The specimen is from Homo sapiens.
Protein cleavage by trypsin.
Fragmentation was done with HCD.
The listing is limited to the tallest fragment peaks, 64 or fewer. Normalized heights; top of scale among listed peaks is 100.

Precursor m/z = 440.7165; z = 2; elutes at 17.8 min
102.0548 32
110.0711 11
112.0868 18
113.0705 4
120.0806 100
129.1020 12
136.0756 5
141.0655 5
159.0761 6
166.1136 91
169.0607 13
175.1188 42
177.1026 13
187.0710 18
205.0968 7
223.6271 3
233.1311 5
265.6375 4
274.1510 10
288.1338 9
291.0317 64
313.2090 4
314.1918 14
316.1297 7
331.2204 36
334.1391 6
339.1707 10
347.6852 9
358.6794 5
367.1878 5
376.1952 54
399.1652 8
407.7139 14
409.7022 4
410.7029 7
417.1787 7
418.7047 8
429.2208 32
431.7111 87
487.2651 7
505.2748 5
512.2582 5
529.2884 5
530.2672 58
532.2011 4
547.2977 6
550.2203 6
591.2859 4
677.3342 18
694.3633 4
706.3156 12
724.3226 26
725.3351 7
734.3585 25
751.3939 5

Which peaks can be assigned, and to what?
175.1188: y1 +R, 331.2204: y2 +R, 547.2977: y4 +TD, 274.1510: y4++, 694.3633: y5 +F, 347.6852: y5++, 376.1952: y6++ +G, 187.0710: b2 +EG, 334.1391: b3 +F, 550.2203: b5 +TD, 706.3156: b6 +R, 313.2090: y2-H2O, 314.1918: y2-NH3, 429.2208: y3-NH3, 529.2884: y4-H2O, 530.2672: y4-NH3, 265.6375: y4-NH3++, 677.3342: y5-NH3, 339.1707: y5-NH3++, 734.3585: y6-NH3, 367.1878: y6-H2O++, 169.0607: b2-H2O, 316.1297: b3-H2O, 417.1787: b4-H2O, 532.2011: b5-H2O, 102.0548: a1, 159.0761: a2, 431.7111: p-H2O++, 177.1026: internal GF-CO, 205.0968: internal GF, 112.0868: imm R-NH3, 120.0806: imm F

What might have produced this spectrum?
EGFTDRR 98%

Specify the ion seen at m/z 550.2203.
The signal at m/z 550.2203 corresponds to b5, namely the first 5 residues (EGFTD), charge 1+.

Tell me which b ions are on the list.
b2, b3, b5 and b6.